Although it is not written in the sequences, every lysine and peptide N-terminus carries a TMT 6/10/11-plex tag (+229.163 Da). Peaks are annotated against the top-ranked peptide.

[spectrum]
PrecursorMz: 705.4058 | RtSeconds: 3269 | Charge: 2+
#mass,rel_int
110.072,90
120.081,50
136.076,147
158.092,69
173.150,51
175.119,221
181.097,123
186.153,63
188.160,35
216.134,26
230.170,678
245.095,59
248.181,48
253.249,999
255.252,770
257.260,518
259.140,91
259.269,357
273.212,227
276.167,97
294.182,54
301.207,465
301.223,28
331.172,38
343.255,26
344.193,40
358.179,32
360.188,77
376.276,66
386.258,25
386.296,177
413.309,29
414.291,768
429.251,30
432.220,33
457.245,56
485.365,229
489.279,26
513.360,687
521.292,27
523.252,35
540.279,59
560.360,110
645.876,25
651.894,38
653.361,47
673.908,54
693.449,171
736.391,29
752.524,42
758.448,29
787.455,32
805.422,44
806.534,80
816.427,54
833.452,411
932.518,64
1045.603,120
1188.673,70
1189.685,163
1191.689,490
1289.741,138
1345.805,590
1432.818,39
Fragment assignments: 136.076 -> immonium Y, 158.092 -> y(1)-NH3, 175.119 -> y(1), 230.170 -> cleaved tag, 259.140 -> y(2)-NH3, 273.212 -> a(1), 276.167 -> y(2), 301.207 -> b(1), 358.179 -> internal PM[+15.9949]I, 360.188 -> y(3)-NH3, 386.296 -> a(2), 414.291 -> b(2), 457.245 -> internal LVPM[+15.9949], 485.365 -> a(3), 513.360 -> b(3), 523.252 -> y(4)-NH3, 540.279 -> y(4), 653.361 -> y(5), 693.449 -> b(5)-CH4SO, 806.534 -> b(6)-CH4SO, 833.452 -> y(7)-CH4SO, 932.518 -> y(8)-CH4SO, 1045.603 -> y(9)-CH4SO
Ranked matches:
  ALVPM[+15.9949]IYTTR, 99%
Modified residues: oxidation on M5
Calculated mass: 1408.7951 Da
Backbone bonds with an ion: 7 of 9
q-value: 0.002
Protein's organism: Pisum sativum
Precursor neutral mass: 1408.797 Da
Order taken from the database: P4-M5, Y7-T8

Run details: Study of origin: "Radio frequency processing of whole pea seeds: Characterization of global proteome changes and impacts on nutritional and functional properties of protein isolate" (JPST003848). The sample was taken from Lathyrus oleraceus subsp. oleraceus. Recorded for this sample: material: seed protein isolate. Proteins were subjected to digestion with trypsin. Spectrometer: Q Exactive.